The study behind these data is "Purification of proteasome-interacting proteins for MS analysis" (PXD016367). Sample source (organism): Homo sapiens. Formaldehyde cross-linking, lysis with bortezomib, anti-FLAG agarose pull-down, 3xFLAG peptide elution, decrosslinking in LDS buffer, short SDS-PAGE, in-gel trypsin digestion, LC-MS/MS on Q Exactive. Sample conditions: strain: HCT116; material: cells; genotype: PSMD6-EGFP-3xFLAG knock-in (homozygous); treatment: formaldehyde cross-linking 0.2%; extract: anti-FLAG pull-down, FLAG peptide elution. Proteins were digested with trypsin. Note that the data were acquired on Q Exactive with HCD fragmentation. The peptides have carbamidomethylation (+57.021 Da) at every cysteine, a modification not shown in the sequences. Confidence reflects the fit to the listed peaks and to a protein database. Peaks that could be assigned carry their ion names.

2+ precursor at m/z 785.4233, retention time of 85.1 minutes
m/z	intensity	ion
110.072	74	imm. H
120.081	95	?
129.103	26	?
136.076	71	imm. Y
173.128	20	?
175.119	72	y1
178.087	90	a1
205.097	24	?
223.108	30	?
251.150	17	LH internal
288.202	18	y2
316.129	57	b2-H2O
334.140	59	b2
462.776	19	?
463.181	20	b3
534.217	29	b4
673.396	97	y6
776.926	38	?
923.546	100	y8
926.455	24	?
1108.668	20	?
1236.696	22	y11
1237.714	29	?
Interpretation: (ac)-YQEALHLGSQLLR (85%); alternatively anything else (15%)
Formula: C70H112N20O21 | Precursor mass error: +0.6 ppm | Explained intensity: 69% | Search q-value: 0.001 | Protein: 26S proteasome non-ATPase regulatory subunit 11 (PSMD11, O00231) | Position in protein: 143-155 | Measured neutral mass: 1568.832 Da